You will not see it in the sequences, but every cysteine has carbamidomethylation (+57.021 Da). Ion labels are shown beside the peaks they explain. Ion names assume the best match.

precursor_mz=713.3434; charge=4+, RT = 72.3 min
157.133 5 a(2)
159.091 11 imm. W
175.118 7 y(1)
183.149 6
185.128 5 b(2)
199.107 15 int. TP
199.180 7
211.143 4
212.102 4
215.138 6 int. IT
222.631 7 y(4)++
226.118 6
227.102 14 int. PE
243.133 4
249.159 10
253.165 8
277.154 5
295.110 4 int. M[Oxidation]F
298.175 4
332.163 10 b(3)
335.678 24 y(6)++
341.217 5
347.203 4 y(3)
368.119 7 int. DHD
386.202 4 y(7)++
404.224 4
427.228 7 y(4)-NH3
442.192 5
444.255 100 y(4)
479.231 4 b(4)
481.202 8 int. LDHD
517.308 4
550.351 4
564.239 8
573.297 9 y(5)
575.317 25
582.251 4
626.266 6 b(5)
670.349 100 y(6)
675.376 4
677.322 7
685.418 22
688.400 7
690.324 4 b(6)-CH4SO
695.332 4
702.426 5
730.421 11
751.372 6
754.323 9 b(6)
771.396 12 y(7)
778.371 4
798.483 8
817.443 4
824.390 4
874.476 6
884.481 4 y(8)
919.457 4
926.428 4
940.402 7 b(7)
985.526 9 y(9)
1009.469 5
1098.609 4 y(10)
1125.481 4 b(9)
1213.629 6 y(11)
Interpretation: ALM[Oxidation]FM[Oxidation]QWGQFLDHDITLTPEPATR 99%
PTMs: oxidation on M3 and oxidation on M5
Chemical formula: C128H192N32O38S2
Monoisotopic mass: 2849.3517 Da
Intensity explained: 65%
Measured neutral mass: 2849.344 Da

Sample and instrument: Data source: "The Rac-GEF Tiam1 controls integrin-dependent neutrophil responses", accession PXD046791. The material is from Mus musculus. Sample conditions: material: neutrophils; treatment: fMLP; bait GST-Rac1-G15A; extract: GST-Rac1-G15A pull-down, high-pH reversed-phase fractions. Digestion of the proteins employed trypsin. Fragmentation: HCD; instrument: Orbitrap Fusion Lumos.